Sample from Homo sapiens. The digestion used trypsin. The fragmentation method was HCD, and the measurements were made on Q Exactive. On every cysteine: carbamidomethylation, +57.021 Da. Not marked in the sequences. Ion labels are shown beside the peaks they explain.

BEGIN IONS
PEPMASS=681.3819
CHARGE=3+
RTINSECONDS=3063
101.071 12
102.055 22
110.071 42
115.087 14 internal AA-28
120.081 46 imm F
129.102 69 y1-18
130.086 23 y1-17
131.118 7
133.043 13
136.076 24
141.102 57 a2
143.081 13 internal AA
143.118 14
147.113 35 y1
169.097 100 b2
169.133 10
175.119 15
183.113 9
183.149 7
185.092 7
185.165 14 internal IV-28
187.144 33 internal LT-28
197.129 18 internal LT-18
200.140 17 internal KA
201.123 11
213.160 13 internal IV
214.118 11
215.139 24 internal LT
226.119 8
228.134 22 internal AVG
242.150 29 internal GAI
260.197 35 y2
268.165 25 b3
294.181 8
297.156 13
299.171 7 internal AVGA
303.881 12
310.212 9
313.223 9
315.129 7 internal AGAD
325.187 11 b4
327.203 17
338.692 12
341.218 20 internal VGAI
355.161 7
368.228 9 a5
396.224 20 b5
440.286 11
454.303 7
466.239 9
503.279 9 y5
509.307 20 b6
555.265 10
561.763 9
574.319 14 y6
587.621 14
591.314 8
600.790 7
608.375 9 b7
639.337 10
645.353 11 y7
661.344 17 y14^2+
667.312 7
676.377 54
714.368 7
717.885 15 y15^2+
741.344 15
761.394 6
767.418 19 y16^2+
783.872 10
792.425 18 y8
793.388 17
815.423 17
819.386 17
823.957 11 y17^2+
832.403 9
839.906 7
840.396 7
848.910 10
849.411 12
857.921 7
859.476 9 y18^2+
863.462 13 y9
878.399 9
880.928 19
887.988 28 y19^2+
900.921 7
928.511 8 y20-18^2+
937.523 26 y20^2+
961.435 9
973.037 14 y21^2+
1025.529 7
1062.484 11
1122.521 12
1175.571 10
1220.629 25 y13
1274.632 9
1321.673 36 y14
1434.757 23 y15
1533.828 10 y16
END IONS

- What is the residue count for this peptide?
  22 residues in total.

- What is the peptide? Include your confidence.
  PAVGAIVLTGGDKAFAAGADIK (99%)

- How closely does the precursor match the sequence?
  +1.5 ppm, based on a calculated m/z of 681.3809.

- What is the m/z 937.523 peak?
  It is y20^2+ at m/z 937.523: the last 20 residues (VGAIVLTGGDKAFAAGADIK), charge 2+.

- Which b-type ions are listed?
  b2, b3, b4, b5, b6 and b7.

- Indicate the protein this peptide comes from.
  Enoyl-CoA hydratase, mitochondrial (ECHS1, P30084), residues 80 to 101.